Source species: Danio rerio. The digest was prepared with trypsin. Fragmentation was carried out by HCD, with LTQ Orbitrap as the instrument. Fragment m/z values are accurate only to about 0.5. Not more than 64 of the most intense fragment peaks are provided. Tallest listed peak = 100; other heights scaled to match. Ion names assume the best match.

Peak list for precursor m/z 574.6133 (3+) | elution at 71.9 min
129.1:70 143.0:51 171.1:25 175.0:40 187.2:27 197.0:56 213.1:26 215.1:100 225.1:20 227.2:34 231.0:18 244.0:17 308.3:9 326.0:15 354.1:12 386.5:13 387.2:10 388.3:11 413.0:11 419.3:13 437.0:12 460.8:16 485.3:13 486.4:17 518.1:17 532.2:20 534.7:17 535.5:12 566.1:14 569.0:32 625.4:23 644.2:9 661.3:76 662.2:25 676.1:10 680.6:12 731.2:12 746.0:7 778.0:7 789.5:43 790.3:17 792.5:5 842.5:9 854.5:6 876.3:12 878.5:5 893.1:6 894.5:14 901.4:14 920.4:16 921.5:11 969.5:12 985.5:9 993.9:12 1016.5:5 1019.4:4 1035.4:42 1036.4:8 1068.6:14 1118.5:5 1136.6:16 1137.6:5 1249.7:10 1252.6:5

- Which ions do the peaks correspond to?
  175.0	y1 +R
532.2	y4 +ELD
661.3	y5 +E
789.5	y6 +K
920.4	y7 +M
460.8	y7++
1035.4	y8 +D
518.1	y8++
1136.6	y9 +T
1249.7	y10 +L
625.4	y10++
676.1	y11++ +T
1118.5	y9-H2O
225.1	b2-H2O
354.1	b3-H2O
215.1	a2
662.2	y5 13C
790.3	y6 13C
921.5	y7 13C
1036.4	y8 13C
1137.6	y9 13C

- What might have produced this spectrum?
  ELETLTDMKEELDR (0.99)